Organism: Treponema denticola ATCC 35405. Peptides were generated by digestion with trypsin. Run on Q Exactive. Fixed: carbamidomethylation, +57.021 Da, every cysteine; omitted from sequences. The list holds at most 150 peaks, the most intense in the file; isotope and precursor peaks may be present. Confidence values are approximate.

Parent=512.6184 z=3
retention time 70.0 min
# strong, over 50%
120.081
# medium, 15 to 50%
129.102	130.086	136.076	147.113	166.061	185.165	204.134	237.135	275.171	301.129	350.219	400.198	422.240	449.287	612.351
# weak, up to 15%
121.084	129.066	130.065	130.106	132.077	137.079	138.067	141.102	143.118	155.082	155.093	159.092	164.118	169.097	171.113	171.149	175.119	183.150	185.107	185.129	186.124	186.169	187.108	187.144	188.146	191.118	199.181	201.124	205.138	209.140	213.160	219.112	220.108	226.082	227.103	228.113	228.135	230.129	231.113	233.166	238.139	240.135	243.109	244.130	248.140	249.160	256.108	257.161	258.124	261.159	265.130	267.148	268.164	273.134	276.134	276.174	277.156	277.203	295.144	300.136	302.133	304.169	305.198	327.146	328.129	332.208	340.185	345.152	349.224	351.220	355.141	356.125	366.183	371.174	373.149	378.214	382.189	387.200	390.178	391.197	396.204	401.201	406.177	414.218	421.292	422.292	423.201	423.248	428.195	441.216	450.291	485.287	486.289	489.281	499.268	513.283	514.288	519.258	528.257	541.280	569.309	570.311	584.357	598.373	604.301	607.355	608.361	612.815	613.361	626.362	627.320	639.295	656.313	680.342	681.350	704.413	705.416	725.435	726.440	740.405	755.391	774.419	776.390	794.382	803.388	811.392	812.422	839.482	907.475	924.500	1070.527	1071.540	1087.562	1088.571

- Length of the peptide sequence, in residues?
  Residues: 13.

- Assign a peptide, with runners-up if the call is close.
  VIVHYINQFFAGK [99%]

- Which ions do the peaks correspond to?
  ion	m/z
immonium F	120.081
immonium F iso1	121.084
AG internal	129.066
y1-H2O	129.102
y1-NH3	130.086
y1-H2O iso1	130.106
immonium Y	136.076
immonium Y iso1	137.079
y1	147.113
a2	185.165
y2-H2O	186.124
a2 iso1	186.169
y2-NH3	187.108
FA-CO internal	191.118
y2	204.134
y2 iso1	205.138
VH-CO internal	209.140
b2	213.160
FA internal	219.112
IN internal	228.135
VH internal	237.135
VH internal iso1	238.139
NQ internal	243.109
QF-CO internal	248.140
YI-CO internal	249.160
y3-H2O	257.161
FF-CO internal	267.148
HY-CO internal	273.134
y3	275.171
QF internal	276.134
y3 iso1	276.174
YI internal	277.156
FF internal	295.144
HY internal	301.129
HY internal iso1	302.133
IVH internal	350.219
IVH internal iso1	351.220
FFA internal	366.183
NQF internal	390.178
YIN internal	391.197
VHY internal	400.198
VHY internal iso1	401.201
a4	421.292
y4	422.240
a4 iso1	422.292
QFF internal	423.201
b4	449.287
b4 iso1	450.291
IVHY internal	513.283
IVHY internal iso1	514.288
YINQ internal	519.258
HYIN internal	528.257
y5	569.309
y5 iso1	570.311
a5	584.357
y10-NH3 2+	604.301
b5	612.351
y10 2+	612.815
y6-NH3	680.342
y6-NH3 iso1	681.350
b6	725.435
b6 iso1	726.440
y7-NH3	794.382
b7	839.482
y8-NH3	907.475
y8	924.500
y9-NH3	1070.527
y9-NH3 iso1	1071.540
y9	1087.562
y9 iso1	1088.571

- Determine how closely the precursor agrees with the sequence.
  Calculated m/z: 512.6172; error: +2.4 ppm.